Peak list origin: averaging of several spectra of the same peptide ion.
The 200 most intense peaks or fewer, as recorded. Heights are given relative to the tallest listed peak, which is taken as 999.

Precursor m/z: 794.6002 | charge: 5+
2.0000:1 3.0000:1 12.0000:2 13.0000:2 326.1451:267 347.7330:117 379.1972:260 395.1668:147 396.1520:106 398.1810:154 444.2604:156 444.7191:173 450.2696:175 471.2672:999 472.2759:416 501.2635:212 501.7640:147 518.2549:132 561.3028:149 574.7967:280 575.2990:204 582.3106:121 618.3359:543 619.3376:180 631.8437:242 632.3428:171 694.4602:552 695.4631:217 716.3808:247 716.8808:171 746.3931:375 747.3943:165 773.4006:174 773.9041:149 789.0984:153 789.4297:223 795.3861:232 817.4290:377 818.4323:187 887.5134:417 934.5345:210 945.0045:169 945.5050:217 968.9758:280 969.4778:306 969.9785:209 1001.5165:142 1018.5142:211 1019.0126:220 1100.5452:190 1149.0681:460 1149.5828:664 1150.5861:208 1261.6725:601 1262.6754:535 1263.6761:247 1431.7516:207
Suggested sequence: IPAWDHPALFIPGGNSPYVSEQYRDDLLAQFPQAR (confidence 0.90)
PTMs: none; Theoretical neutral mass: 3967.9646 Da; Bonds covered: 9 of 34; Protein match: Esterase YbfF (ybfF, P75736); Protein's organism: Escherichia coli; Order not shown by the fragments: I1-A8, P12-Y18, S20-A29, P32-R35
Labelled peaks:
326.1451 → int(PGGN)
444.7191 → b8++
471.2672 → y4
472.2759 → y4 13C
501.2635 → b9++
501.7640 → b9++ 13C
574.7967 → b10++
575.2990 → b10++ 13C
618.3359 → y5
619.3376 → y5 13C
746.3931 → y6
747.3943 → y6 13C
968.9758 → y16++
969.4778 → y16++ 13C
969.9785 → y16++ 13C2
1001.5165 → b9
1018.5142 → y17++
1019.0126 → y17++ 13C
1261.6725 → b11
1262.6754 → b11 13C
1263.6761 → b11 13C2

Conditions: The sample was taken from Escherichia coli. The data were collected using HCD fragmentation.